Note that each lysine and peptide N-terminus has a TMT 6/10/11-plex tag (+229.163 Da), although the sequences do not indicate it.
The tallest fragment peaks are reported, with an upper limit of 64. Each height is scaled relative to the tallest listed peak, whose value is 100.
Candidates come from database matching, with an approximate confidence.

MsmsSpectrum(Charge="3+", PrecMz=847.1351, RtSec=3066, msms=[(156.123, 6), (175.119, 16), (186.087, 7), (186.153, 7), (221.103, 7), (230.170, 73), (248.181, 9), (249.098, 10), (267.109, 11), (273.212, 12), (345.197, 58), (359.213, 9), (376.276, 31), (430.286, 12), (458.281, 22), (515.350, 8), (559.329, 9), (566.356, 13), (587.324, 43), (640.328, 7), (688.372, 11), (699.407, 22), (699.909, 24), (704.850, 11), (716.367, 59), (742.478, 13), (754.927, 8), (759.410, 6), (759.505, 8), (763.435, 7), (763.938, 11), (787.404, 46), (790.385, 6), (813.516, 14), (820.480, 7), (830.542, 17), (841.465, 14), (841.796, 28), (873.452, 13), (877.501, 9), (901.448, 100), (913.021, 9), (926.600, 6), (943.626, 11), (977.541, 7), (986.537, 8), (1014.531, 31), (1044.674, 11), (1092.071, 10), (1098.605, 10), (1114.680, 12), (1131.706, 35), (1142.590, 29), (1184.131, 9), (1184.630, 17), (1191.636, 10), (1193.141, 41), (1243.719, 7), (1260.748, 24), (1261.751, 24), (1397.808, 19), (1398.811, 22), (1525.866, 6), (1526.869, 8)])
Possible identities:
1. DLEEANIQHESTLANLRK | very strong
Intensity explained: 83% | Backbone bonds with an ion: 15 of 17 | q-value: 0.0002
Ion assignments: 376.276 y(1) | 759.505 y(4) | 830.542 y(5) | 943.626 y(6) | 1044.674 y(7) | 1131.706 y(8) | 566.356 y(8)^2 | 1260.748 y(9) | 1397.808 y(10) | 699.407 y(10)^2 | 1525.866 y(11) | 763.435 y(11)^2 | 345.197 b(1) | 458.281 b(2) | 587.324 b(3) | 716.367 b(4) | 787.404 b(5) | 901.448 b(6) | 1014.531 b(7) | 1142.590 b(8) | 640.328 b(9)^2 | 704.850 b(10)^2 | 515.350 y(2)-NH3 | 742.478 y(4)-NH3 | 813.516 y(5)-NH3 | 926.600 y(6)-NH3 | 1114.680 y(8)-NH3 | 1243.719 y(9)-NH3 | 754.927 y(11)-NH3^2 | 430.286 a(2) | 559.329 a(3) | 688.372 a(4) | 759.410 a(5) | 873.452 a(6) | 986.537 a(7) | 841.465 parent-NH3^3 | 186.087 int. AN | 249.098 int. HE-H2O | 267.109 int. HE | 230.170 intact tag | 699.909 y(10)^2 13C | 763.938 y(11)^2 13C | 841.796 parent-NH3^3 13C | 1261.751 y(9) 13C | 1398.811 y(10) 13C | 1526.869 y(11) 13C

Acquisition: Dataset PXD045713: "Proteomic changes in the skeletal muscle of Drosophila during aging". Origin (species): Drosophila melanogaster. Sample conditions: run type: fraction series; strain: w1118; material: thorax (skeletal muscle), male; mixed conditions: age 1 week and 8 weeks; fraction: 11. The digesting enzyme was trypsin. Run on Orbitrap Fusion, fragmented with HCD.